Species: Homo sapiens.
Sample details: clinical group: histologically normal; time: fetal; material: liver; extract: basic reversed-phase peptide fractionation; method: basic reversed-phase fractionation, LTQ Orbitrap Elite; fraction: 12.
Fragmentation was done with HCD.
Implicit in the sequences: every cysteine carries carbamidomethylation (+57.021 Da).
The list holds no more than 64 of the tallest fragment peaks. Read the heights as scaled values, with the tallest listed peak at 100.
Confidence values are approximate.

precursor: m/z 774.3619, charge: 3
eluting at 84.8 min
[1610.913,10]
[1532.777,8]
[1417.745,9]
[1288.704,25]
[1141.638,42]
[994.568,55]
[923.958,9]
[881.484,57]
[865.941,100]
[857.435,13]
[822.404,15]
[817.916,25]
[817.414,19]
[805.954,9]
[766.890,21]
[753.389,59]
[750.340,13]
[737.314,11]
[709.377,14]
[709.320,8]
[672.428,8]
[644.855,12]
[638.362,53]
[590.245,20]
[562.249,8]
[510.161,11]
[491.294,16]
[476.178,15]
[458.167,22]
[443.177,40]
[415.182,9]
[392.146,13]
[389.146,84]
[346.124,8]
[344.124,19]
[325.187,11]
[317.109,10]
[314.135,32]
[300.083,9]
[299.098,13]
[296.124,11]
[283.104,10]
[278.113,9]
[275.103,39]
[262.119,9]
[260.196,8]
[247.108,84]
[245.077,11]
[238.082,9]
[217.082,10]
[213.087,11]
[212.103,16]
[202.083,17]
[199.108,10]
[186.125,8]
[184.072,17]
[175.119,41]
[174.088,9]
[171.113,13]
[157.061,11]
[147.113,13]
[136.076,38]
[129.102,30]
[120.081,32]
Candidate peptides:
  (pyro)-QYNSDPTDEFFLKDFSTKR: 0.99
Modifications: cyclisation to pyroglutamate on the N-terminus
Chemical formula: C105H149N25O35
Calculated mass: 2320.0648 Da
Precursor error: -0.4 ppm
Matched intensity: 82%
Observed mass: 2320.064 Da
Order taken from the database: Q1-Y2, S16-K18
Interpreted peaks: y1 at 175.119, y4 at 491.294, y5 at 638.362, y6 at 753.389, y7 at 881.484, y8 at 994.568, y9 at 1141.638, y10 at 1288.704, y10(2+) at 644.855, y11 at 1417.745, y11(2+) at 709.377, y12 at 1532.777, y12(2+) at 766.890, y13(2+) at 817.414, y14(2+) at 865.941, b2 at 275.103, b3 at 389.146, b4 at 476.178, y14-17(2+) at 857.435, b4-18 at 458.167, a2 at 247.108, internal PT-28 at 171.113, internal NS-28 at 174.088, internal NS-18 at 184.072, internal PT at 199.108, internal NS at 202.083, internal DP at 213.087, internal TD at 217.082, internal DE at 245.077, internal YN at 278.113, internal DPT-18 at 296.124, internal NSD-18 at 299.098, internal DPT at 314.135, internal NSD at 317.109, internal TDE at 346.124, internal DEF at 392.146, internal PTDE at 443.177, internal PTDEF at 590.245, internal PTDEFF at 737.314, Imm-F at 120.081, Imm-Y at 136.076, y13(2+) iso1 at 817.916